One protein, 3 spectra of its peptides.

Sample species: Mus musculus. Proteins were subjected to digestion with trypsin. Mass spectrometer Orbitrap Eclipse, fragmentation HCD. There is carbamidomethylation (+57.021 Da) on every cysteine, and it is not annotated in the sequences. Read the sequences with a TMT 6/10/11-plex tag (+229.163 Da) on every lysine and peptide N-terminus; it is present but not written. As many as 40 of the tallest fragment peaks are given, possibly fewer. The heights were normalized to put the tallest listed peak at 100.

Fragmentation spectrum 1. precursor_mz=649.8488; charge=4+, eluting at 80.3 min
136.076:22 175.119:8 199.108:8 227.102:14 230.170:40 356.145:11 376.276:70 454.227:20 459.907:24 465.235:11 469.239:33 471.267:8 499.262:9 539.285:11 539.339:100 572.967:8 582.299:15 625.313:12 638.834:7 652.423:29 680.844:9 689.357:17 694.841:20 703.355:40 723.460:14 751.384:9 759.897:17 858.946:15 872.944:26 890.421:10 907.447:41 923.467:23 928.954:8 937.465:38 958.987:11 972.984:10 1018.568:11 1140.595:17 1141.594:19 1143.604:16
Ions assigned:
- imm(Y), 136.076
- int PE-CO, 199.108
- int PE, 227.102
- tag ion, 230.170
- int PEE, 356.145
- y1, 376.276
- b5++, 454.227
- b9+++, 469.239
- int QDVR, 499.262
- b11+++, 539.285
- y2, 539.339
- b12+++, 582.299
- b13+++, 625.313
- b8++, 638.834
- y3, 652.423
- b9-NH3++, 694.841
- b9++, 703.355
- y4, 723.460
- b10-NH3++, 751.384
- b10++, 759.897
- b12++, 872.944
- b5-NH3, 890.421
- b5, 907.447
- b13-NH3++, 928.954
- b13++, 937.465
- b14++, 972.984
Hits:
1. RDYQDVRNEIPEEALYK [0.99]

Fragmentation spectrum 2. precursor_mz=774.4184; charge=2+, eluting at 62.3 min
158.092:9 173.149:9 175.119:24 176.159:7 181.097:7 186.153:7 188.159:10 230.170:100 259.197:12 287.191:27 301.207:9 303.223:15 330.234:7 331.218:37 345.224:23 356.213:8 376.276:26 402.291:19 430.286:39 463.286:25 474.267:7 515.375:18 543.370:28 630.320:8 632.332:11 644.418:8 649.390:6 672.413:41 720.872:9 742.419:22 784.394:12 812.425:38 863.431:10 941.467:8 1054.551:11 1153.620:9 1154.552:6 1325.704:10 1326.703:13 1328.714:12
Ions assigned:
- y1-NH3, 158.092
- y1, 175.119
- tag ion, 230.170
- a1, 303.223
- b1, 331.218
- y3, 345.224
- a2, 402.291
- b2, 430.286
- y4, 474.267
- a3, 515.375
- b3, 543.370
- y6, 632.332
- a4, 644.418
- b4, 672.413
- precursor-CH4SO++, 742.419
- y8-CH4SO, 812.425
- y9-CH4SO, 941.467
- y10-CH4SO, 1054.551
- y11-CH4SO, 1153.620
Hits:
1. TVIEPM[Oxidation]ASEGLR [0.99]

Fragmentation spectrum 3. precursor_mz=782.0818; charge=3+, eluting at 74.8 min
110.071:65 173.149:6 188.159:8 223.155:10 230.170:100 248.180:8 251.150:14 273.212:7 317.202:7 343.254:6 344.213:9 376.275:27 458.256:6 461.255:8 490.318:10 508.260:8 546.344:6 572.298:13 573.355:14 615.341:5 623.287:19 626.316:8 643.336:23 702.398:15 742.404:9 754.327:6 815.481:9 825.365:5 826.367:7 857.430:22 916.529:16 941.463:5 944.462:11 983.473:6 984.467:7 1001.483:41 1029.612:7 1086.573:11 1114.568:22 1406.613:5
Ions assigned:
- imm(H), 110.071
- int IH-CO, 223.155
- tag ion, 230.170
- int IH, 251.150
- b1, 344.213
- y1, 376.275
- b2, 458.256
- y2, 490.318
- b3, 572.298
- y3-CH4SO, 573.355
- a4, 615.341
- b10++, 626.316
- b4, 643.336
- y4-CH4SO, 702.398
- b5, 742.404
- y5-CH4SO, 815.481
- b6, 857.430
- y6-CH4SO, 916.529
- b7, 944.462
- b8-H2O, 983.473
- b8-NH3, 984.467
- b8, 1001.483
- y7-CH4SO, 1029.612
- a9, 1086.573
- b9, 1114.568
Hits:
1. NNNAVDSGIHLTIEM[Oxidation]NK [0.99]

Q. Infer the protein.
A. Plasma membrane calcium-transporting ATPase 1 (Atp2b1, G5E829).

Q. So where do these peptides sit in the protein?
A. RDYQDVRNEIPEEALYK (558-574), TVIEPMASEGLR (635-646), NNNAVDSGIHLTIEMNK (1186-1202).

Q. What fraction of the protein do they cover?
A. The peptides include 46 of the 1220 residues of the protein (4%).